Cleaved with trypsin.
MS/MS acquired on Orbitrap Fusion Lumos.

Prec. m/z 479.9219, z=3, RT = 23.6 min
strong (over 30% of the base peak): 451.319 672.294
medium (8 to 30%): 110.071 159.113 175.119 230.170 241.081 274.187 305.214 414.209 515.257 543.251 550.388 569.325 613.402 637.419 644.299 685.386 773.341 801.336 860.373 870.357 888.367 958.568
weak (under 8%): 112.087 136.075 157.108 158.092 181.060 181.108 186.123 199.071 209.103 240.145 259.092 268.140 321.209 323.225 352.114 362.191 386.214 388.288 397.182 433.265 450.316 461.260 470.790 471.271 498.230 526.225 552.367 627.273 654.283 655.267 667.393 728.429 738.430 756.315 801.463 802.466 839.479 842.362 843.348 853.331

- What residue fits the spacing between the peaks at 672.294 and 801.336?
  Between the peaks lies a gap of 129.042, matching glutamate (E), for which the residue mass is 129.043.

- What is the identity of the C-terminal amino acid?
  That is lysine (K).

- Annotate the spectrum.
  451.319  y1
550.388  y2
637.419  y3
414.209  b3
543.251  b4
672.294  b5
801.336  b6
888.367  b7
268.140  b2-NH3
397.182  b3-NH3
526.225  b4-NH3
654.283  b5-H2O
655.267  b5-NH3
870.357  b7-H2O
386.214  a3
515.257  a4
644.299  a5
773.341  a6
860.373  a7
241.081  int(EE-H2O)
259.092  int(EE)
112.087  immonium R-NH3
305.214  cleaved tag

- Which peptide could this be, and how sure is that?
  RQEEEESVK[TMTpro]
Posterior probability: 99%
Also possible: none close

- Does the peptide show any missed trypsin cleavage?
  Missed cleavages: 1; C-terminal to R1.

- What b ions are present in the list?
  b3, b4, b5, b6 and b7.